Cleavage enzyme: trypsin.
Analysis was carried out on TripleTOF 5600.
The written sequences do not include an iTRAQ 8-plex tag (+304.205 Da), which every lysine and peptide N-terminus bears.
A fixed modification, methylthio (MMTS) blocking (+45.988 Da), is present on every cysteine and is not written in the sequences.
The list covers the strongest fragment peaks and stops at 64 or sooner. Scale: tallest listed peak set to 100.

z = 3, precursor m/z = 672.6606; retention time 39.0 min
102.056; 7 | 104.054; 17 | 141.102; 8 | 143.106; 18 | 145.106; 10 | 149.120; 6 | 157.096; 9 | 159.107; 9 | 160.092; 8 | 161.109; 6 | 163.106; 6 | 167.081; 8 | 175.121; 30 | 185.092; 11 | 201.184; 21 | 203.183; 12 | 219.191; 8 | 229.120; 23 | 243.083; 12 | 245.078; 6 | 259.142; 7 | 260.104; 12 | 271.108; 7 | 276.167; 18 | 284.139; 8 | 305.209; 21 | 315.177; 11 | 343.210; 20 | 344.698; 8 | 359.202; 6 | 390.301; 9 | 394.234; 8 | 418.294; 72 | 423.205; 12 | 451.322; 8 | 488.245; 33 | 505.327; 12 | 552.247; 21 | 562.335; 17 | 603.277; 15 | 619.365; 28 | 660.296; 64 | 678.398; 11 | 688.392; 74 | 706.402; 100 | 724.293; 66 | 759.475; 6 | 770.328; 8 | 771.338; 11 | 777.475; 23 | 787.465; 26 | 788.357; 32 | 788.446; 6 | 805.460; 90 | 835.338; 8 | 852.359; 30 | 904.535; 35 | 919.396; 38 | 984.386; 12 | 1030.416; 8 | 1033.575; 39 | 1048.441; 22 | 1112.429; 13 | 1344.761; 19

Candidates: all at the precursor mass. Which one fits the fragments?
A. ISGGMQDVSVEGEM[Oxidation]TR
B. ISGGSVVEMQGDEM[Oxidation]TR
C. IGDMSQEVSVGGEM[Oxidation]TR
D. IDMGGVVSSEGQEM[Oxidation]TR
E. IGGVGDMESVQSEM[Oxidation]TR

B

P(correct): 99%
Labelled peaks: 706.402 b(5), 805.460 b(6), 688.392 b(5)-H2O, 418.294 b(1), 724.293 y(6), 660.296 y(6)-CH4SO, 1033.575 b(8), 919.396 y(8)-CH4SO, 904.535 b(7), 488.245 y(4)-CH4SO, 175.121 y(1), 852.359 y(7), 619.365 b(4), 787.465 b(6)-H2O, 777.475 a(6), 552.247 y(4), 305.209 intact tag, 276.167 y(2), 104.054 M immonium, 1112.429 y(9), 505.327 b(2), 260.104 internal-MQ, 423.205 y(3), 390.301 a(1), 835.338 y(7)-NH3, 259.142 y(2)-NH3, 102.056 E immonium, 359.202 y(3)-CH4SO, 245.078 internal-DE